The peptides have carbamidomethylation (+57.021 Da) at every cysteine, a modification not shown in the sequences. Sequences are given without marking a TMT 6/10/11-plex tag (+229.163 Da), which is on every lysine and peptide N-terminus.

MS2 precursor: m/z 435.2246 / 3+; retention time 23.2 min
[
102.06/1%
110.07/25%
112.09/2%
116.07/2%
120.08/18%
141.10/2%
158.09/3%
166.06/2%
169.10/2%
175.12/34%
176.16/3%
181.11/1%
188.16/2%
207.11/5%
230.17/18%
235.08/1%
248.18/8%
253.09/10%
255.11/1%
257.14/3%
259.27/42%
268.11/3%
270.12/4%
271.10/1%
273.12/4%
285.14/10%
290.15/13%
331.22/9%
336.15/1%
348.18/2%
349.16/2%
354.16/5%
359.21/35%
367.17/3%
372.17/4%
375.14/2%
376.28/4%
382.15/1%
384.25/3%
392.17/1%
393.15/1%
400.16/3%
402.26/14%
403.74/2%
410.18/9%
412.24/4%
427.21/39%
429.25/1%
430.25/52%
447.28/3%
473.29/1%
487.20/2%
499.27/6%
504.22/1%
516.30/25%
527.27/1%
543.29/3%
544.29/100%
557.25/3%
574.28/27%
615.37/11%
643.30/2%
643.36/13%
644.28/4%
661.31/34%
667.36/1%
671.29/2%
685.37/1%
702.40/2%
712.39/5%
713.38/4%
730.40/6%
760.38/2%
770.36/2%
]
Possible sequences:
#1 EANVSFHDR: 99%
Precursor mass error: +0.0 ppm | Bonds covered: 8 of 8 | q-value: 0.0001 | Protein: Transaldolase (tal, P19669) | Position in protein: 35-43 | Organism: Bacillus subtilis | Measured neutral mass: 1302.652 Da | Residues whose order the peaks leave open: none
Fragment annotation: 175.12 [y1 +R], 290.15 [y2 +D], 427.21 [y3 +H], 574.28 [y4 +F], 661.31 [y5 +S], 760.38 [y6 +V], 359.21 [b1 +E], 430.25 [b2 +A], 544.29 [b3 +N], 643.36 [b4 +V], 730.40 [b5 +S], 158.09 [y1-NH3], 273.12 [y2-NH3], 410.18 [y3-NH3], 557.25 [y4-NH3], 643.30 [y5-H2O], 644.28 [y5-NH3], 412.24 [b2-H2O], 527.27 [b3-NH3], 712.39 [b5-H2O], 331.22 [a1], 402.26 [a2], 516.30 [a3], 615.37 [a4], 702.40 [a5], 253.09 [int HD], 257.14 [int FH-CO], 285.14 [int FH], 354.16 [int SFH-H2O], 372.17 [int SFH], 400.16 [int FHD], 487.20 [int SFHD], 102.06 [imm(E)], 110.07 [imm(H)], 112.09 [imm(R-NH3)], 120.08 [imm(F)], 230.17 [tag ion]

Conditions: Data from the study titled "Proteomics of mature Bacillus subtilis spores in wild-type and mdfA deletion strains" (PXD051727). The sample under study is from Bacillus subtilis PY79. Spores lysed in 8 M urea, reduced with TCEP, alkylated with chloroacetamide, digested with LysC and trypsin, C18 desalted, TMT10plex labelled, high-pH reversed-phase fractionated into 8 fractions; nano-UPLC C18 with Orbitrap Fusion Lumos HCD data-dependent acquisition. Sample details: strain: PY79; material: mature spores; extract: high pH reversed-phase peptide fraction; fraction: 4. The protease used was trypsin.